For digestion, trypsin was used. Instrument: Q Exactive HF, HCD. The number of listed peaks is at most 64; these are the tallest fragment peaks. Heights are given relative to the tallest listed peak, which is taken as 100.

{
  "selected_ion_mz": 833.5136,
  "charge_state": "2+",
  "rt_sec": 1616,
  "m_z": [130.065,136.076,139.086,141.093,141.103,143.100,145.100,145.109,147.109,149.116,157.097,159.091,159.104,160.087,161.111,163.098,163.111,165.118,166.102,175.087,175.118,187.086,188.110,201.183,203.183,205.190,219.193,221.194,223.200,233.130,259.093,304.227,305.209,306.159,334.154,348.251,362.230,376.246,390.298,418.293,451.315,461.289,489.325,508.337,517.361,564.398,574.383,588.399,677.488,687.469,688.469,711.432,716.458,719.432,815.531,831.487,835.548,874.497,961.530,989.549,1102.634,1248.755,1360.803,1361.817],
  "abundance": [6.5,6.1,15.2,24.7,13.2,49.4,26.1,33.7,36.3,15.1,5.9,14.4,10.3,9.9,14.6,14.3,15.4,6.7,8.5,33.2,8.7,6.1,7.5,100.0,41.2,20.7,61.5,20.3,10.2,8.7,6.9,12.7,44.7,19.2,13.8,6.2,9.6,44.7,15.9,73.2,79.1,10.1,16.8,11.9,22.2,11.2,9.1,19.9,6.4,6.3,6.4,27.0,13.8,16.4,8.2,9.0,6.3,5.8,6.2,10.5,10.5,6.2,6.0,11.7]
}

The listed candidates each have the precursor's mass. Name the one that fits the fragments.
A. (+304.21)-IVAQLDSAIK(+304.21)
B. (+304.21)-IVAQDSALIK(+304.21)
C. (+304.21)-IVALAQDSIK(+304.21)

B
b and y ions matched to peaks: 8 for A, 12 for B and 7 for C.

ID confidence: probable
Assignments: whole tag = 305.209, a1+ = 390.298, b1+ = 418.293, y1+ = 451.315, b2+ = 517.361, y2+ = 564.398, b3+ = 588.399, y3+ = 677.488, b4+ = 716.458, b5+ = 831.487, y5+ = 835.548, b7+ = 989.549, b8+ = 1102.634, y9+ = 1248.755